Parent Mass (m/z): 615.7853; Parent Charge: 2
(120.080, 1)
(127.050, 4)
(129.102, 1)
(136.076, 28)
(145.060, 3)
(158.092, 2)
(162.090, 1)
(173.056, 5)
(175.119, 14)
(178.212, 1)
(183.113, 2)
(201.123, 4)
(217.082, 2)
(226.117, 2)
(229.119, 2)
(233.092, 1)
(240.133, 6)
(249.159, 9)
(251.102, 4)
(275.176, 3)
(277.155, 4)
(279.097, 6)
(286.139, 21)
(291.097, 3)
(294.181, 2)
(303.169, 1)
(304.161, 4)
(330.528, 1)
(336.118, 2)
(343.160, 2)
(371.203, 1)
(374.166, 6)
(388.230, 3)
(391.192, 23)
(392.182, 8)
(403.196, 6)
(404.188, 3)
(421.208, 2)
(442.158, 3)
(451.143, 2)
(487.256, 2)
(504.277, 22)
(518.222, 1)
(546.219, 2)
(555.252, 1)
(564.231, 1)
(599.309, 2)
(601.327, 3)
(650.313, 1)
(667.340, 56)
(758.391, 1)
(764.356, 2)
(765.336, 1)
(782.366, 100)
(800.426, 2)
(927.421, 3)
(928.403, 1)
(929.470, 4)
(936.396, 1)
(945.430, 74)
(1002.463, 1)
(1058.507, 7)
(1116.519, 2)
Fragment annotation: 175.119 = y1 | 304.161 = y2 | 391.192 = y3 | 504.277 = y4 | 667.340 = y5 | 782.366 = y6 | 945.430 = y7 | 1058.507 = y8 | 173.056 = b2 | 286.139 = b3 | 564.231 = b5 | 158.092 = y1-NH3 | 374.166 = y3-NH3 | 650.313 = y5-NH3 | 764.356 = y6-H2O | 765.336 = y6-NH3 | 928.403 = y7-NH3 | 546.219 = b5-H2O | 145.060 = a2 | 183.113 = int. IS-H2O | 201.123 = int. IS | 217.082 = int. SE | 229.119 = int. DL | 249.159 = int. LY-CO | 251.102 = int. YD-CO | 277.155 = int. LY | 279.097 = int. YD | 392.182 = int. DLY | 442.158 = int. YDY | 136.076 = imm. Y
Best hit: GDLYDYISER - 99%
PTMs: none | Calculated monoisotopic mass: 1229.5564 Da | Precursor error: -0.3 ppm | Explained intensity: 85% | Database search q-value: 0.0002 | Measured neutral mass: 1229.556 Da | Residues whose order the peaks leave open: G1-D2

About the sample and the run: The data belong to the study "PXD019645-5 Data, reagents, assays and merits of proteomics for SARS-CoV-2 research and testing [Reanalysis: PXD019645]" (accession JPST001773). Protease for the digest: trypsin. The experiment used Orbitrap Fusion Lumos as its mass spectrometer.